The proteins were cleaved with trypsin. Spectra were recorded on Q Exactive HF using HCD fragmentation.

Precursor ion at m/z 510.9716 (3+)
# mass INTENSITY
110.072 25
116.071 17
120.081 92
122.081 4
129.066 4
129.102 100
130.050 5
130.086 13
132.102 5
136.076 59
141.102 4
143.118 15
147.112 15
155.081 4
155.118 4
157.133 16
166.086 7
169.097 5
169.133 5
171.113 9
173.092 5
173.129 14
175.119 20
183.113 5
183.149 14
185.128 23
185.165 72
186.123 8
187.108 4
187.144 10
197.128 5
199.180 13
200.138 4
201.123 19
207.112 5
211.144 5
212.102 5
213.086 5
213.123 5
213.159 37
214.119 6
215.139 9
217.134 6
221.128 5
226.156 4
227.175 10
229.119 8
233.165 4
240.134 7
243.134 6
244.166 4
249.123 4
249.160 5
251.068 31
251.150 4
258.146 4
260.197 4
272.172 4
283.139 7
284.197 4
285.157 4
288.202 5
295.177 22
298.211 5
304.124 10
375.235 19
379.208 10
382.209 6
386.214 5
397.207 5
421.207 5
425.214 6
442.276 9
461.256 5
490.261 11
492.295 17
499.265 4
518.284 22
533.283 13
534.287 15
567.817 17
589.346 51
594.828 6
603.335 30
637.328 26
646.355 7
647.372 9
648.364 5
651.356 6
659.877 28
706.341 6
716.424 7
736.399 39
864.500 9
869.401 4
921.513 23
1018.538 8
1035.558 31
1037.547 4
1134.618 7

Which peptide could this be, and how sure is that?
VLLAVNGKVFDVTR, 0.99

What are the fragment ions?
120.081 is imm. F, 175.119 is y1, 185.165 is a2, 213.159 is b2, 284.197 is int. LAV, 285.157 is int. AVN, 298.211 is int. LLA, 375.235 is y3, 461.256 is y8++, 490.261 is y4, 518.284 is y9++, 567.817 is y10++, 594.828 is y11-NH3++, 603.335 is y11++, 637.328 is y5, 651.356 is y12-NH3++, 659.877 is y12++, 716.424 is y13++, 736.399 is y6, 864.500 is y7, 921.513 is y8, 1018.538 is y9-NH3, 1035.558 is y9, 1134.618 is y10